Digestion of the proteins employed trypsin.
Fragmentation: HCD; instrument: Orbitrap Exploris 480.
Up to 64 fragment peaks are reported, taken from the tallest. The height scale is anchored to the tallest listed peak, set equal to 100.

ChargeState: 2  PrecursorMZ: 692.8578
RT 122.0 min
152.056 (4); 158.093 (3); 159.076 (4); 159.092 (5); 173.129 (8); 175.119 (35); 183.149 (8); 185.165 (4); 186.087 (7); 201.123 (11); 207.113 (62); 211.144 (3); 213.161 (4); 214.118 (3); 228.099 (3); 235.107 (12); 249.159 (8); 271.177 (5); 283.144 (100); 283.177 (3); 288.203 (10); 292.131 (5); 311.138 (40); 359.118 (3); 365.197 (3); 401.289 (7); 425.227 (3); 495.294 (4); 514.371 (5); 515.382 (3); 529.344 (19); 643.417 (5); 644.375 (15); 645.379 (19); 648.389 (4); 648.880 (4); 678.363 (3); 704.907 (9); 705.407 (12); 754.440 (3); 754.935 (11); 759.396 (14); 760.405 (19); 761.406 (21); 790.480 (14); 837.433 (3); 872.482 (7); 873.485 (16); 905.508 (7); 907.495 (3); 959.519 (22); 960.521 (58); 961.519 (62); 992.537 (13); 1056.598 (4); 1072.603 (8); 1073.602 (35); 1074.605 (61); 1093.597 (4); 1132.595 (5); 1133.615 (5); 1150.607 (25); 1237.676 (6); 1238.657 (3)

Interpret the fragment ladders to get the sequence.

The precursor at m/z 692.8578, charge 2+, has a neutral mass of 1383.701 Da.

y ladder, read from the C-terminal end, beginning with water plus a proton (19.018):
y1 175.119: +156.101 = R
y2 288.203: +113.084 = L/I
y3 401.289: +113.086 = L/I
y4 514.371: +113.082 = L/I
y5 643.417: +129.046 = E
y6 790.480: +147.063 = F
y7 905.508: +115.028 = D
y8 992.537: +87.029 = S
y9 1093.597: +101.060 = T
y10 1150.607: +57.010 = G
Intact peptide (MH+) less the final y ion: 234.10 = possibly A + Y, or F + S, or H + P (order not shown)

b series read N-terminus first; origin at a proton (1.007):
b2 235.107: +234.100 = possibly A + Y, or F + S, or H + P (order not shown)
b3 292.131: +57.024 = G

So far the sequence reads [234.100 Da]GTSDFELLLR, with masses in place of the unread parts. Leu and Ile weigh the same, so both are written L.

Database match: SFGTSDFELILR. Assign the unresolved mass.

234.100: SF, 234.100 by calculation
The peptide's calculated mass is 1383.703 Da.

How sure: 99%
Marked peaks:
y1: 175.119
y2: 288.203
y3: 401.289
y4: 514.371
y5: 643.417
y6: 790.480
y7: 905.508
y8: 992.537
y9: 1093.597
y10: 1150.607
b2: 235.107
b3: 292.131
y1-NH3: 158.093
y2-NH3: 271.177
y10-H2O: 1132.595
a2: 207.113
Likely also present: FYLSLDDQLLR/2 at m/z 691.87, with b2 311.138, y4 529.344, y5 644.375, y6 759.396, y7 872.482, y8 959.519, y9 1072.603